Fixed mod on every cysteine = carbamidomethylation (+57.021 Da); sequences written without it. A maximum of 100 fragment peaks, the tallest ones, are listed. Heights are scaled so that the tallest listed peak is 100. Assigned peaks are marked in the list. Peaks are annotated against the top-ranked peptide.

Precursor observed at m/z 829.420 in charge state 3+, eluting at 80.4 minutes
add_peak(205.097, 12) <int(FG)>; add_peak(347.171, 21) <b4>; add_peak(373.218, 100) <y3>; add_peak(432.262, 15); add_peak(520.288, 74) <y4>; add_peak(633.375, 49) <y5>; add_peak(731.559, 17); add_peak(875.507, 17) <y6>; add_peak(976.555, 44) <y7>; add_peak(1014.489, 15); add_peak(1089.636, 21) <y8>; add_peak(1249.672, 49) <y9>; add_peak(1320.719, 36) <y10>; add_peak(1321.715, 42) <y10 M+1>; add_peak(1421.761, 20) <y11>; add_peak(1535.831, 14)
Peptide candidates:
1. AAFGLSEAGFNTACLTK[GG]LFPTR (prob. 90%)
Modified residues: a diglycine remnant of ubiquitin on K17
Intensity explained: 89%
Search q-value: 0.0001
Neutral mass: 2485.238 Da
Residues whose order the peaks leave open: A1-G4, L5-N11, P20-R22

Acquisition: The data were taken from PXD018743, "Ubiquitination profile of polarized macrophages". The sample was sourced from Mus musculus. Conditions of this sample: material: macrophages; treatment: lipopolysaccharide; extract: K-ε-GG ubiquitin remnant peptide enrichment. The digesting enzyme was trypsin. Measured on Q Exactive (HCD).